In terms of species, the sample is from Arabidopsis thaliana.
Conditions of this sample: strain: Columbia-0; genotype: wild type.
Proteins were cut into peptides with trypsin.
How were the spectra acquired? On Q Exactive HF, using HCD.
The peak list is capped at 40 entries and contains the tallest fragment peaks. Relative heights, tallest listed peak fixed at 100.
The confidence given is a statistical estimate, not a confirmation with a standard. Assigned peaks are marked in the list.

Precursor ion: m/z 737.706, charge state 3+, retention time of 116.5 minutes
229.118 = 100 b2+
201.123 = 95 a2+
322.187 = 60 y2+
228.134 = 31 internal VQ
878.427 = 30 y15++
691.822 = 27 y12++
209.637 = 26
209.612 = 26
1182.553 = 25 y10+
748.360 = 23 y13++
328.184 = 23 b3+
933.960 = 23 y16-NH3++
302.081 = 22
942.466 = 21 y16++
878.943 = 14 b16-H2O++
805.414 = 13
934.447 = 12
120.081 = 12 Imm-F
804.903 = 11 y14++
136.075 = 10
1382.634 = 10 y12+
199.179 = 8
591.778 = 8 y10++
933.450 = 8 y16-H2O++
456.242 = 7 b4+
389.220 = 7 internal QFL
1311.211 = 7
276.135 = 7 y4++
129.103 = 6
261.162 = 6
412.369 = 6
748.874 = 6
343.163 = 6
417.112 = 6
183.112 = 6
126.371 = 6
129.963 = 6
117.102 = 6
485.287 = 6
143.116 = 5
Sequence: DLVQFLIAEGPSKDFNDFR
Confidence in the match: firm
PTMs: none | Molecular formula: C101H151N25O31 | Calculated mass: 2210.1008 Da | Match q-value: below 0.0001 | Measured neutral mass: 2210.096 Da | Order not shown by the fragments: D1-L2, A8-E9, G10-F15, N16-D17, F18-R19